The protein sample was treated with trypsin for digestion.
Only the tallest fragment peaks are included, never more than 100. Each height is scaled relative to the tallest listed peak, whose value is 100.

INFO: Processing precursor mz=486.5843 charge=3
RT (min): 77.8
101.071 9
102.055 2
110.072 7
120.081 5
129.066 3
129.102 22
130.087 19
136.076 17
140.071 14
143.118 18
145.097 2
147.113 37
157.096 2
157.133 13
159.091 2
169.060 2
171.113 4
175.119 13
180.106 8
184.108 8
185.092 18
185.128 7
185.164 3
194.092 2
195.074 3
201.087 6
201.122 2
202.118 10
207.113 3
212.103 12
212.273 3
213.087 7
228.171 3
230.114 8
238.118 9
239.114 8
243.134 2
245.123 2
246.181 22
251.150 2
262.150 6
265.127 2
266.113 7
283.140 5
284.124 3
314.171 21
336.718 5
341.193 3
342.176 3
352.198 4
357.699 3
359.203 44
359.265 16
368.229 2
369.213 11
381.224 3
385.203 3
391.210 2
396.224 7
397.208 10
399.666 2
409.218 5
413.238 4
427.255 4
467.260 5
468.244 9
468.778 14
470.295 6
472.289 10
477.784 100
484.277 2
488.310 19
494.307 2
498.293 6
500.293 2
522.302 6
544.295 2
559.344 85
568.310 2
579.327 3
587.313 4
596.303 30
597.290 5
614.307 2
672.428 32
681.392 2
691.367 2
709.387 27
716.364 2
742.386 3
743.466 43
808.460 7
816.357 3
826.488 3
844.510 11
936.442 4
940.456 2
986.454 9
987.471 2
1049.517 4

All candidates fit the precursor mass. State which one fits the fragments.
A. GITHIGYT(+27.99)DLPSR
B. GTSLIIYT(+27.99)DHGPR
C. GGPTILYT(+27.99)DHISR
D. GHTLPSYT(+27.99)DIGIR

It's A: GITHIGYT(+27.99)DLPSR. For the b and y ions, the match counts are 15 for A, 2 for B, 3 for C and 3 for D.

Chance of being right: 90%
What each peak is: 110.072 immonium H, 136.076 immonium Y, 143.118 a2, 171.113 b2, 175.119 y1, 180.106 y3 2+, 245.123 y2-NH3, 262.150 y2, 341.193 y3-H2O, 342.176 y3-NH3, 359.203 y3, 381.224 a4, 391.210 b4-H2O, 409.218 b4, 472.289 y4, 494.307 a5, 522.302 b5, 579.327 b6, 587.313 y5, 716.364 y6, 742.386 b7, 936.442 y8, 986.454 b9, 1049.517 y9